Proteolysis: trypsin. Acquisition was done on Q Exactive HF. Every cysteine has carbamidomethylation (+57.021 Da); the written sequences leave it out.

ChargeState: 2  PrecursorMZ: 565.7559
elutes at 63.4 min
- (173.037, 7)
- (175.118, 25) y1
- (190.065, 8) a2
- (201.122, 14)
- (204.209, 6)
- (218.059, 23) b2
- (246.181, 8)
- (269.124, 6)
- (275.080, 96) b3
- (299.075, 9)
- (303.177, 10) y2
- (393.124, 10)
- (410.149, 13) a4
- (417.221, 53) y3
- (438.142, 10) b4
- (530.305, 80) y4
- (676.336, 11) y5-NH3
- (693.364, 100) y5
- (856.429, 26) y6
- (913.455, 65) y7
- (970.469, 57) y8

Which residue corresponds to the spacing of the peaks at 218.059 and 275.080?
The gap comes to 57.021. The residue that fits is glycine (G), residue mass 57.021.

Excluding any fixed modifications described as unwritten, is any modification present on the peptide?
No modifications to list.

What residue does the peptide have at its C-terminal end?
Residue: arginine (R).

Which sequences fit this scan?
CGGYYINQR (secure)